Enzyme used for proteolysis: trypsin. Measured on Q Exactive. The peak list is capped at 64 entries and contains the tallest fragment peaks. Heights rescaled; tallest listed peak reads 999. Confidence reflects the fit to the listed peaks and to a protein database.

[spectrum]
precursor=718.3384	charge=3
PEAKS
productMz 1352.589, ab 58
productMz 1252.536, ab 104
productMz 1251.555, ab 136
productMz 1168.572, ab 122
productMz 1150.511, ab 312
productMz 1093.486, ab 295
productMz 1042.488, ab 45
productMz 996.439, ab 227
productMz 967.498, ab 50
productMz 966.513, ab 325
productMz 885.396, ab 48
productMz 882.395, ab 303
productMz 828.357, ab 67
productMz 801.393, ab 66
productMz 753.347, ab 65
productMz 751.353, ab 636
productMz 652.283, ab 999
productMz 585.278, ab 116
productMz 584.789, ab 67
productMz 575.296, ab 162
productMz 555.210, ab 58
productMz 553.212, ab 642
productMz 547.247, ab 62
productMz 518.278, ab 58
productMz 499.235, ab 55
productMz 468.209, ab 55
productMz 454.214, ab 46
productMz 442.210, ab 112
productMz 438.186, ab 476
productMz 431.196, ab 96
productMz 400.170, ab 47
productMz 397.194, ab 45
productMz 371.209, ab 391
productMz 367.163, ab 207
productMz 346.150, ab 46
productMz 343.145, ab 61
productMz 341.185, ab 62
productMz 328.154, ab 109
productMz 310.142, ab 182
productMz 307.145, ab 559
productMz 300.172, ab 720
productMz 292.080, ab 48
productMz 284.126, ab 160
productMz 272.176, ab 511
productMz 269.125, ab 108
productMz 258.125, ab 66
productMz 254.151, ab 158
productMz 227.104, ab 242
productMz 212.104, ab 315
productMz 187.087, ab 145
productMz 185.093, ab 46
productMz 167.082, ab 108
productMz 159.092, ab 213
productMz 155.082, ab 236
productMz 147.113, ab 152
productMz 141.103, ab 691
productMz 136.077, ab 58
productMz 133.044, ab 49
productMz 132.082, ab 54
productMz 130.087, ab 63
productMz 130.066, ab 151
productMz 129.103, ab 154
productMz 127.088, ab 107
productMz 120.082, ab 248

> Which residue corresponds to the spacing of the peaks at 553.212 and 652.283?
The spacing comes out at 99.071. That corresponds to valine (V), residue mass 99.068.

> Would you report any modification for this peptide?
Yes, as follows: carbamidomethylation on C18.

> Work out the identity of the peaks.
y1+ = 147.11; y2+ = 307.15; y3+ = 438.19; y4+ = 553.21; y5+ = 652.28; y6+ = 751.35; y7+ = 882.40; y8+ = 996.44; y9+ = 1093.49; y9++ = 547.25; y10+ = 1150.51; y11+ = 1251.56; b2+ = 300.17; b3+ = 371.21; b4+ = 518.28; b5+ = 575.30; b7+ = 801.39; y1-H2O+ = 129.10; y1-NH3+ = 130.09; a2+ = 272.18; internal GP-CO = 127.09; internal GP = 155.08; internal PN = 212.10; internal PE = 227.10; internal WA = 258.13; internal GPN = 269.13; internal GPE = 284.13; internal MC[Carbamidomethyl] = 292.08; internal PET-H2O = 310.14; internal PET = 328.15; internal PNM = 343.15; internal FGPE = 431.20; internal PNMV = 442.21; F immonium = 120.08; C(cam) immonium = 133.04; W immonium = 159.09

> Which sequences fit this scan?
IWAFGPETTGPNMVVDMC[Carbamidomethyl]K, almost certain

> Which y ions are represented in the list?
y1, y2, y3, y4, y5, y6, y7, y8, y9, y10 and y11.

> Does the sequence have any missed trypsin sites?
Missed cleavages: none.